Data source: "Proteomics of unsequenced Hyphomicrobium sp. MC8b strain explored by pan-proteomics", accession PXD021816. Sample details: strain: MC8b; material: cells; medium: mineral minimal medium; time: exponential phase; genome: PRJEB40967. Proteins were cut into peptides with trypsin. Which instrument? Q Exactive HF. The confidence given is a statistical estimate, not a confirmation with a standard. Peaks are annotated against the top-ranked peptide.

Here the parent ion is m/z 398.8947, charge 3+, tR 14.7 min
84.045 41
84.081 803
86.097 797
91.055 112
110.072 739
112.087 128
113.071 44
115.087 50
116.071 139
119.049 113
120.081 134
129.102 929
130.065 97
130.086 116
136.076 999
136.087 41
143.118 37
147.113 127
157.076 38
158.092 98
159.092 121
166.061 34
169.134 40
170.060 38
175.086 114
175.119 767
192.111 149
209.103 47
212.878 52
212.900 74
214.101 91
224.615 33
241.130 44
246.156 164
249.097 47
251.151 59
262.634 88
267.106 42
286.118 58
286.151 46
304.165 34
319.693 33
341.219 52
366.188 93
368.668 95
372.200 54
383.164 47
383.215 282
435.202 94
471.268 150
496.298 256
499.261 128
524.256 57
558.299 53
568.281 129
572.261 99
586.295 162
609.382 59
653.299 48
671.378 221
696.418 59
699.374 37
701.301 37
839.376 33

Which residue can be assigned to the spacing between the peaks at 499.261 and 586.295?
The two peaks differ by 87.034; this matches serine (S), residue mass 87.032.

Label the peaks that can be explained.
86.097 = Imm-L/I, 175.119 = y1, 110.072 = Imm-H, 383.215 = y3, 496.298 = y4, 246.156 = y2, 586.295 = b5, 471.268 = a4, 192.111 = y3^2, 568.281 = b5-18, 112.087 = Imm-R-17, 499.261 = b4, 158.092 = y1-17, 366.188 = y3-17, 251.151 = internal IH, 609.382 = y5, 696.418 = y6, 372.200 = a3, 558.299 = a5, 383.164 = b3-17, 209.103 = internal HA, 286.151 = b2, 241.130 = b4-18^2, 84.045 = Imm-E-18, 699.374 = b6

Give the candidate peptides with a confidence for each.
RENVSIIHAR [99%]

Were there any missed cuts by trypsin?
Total missed: 1 (after R1).